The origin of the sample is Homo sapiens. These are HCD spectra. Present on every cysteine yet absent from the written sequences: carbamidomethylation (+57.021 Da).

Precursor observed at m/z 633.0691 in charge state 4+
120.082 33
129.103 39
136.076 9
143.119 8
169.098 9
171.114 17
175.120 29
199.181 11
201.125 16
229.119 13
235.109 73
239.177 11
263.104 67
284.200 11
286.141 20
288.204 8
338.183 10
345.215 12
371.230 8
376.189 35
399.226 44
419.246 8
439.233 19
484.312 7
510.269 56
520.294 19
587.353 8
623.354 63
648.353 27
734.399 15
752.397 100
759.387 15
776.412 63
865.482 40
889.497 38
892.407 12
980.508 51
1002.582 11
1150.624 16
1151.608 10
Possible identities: {"REYQEVMN[Deamidated]SKLGLDIEIATYR": "about even, 60%", "REYQ[Deamidated]EVMNSKLGLDIEIATYR": "less likely, 20%", "REYQEVMNSKLGLDIEIATYR at M+1": "less likely, 5%"}
Fragment annotation, assuming the first:
y(6) 752.397
y(5) 623.354
y(4) 510.269
y(8) 980.508
int(LGLD) 399.226
y(7) 865.482
y(1) 175.120
int(GLD) 286.141
y(3) 439.233
y(10) 1150.624
int(LGL) 284.200
y(2) 338.183
imm. Y 136.076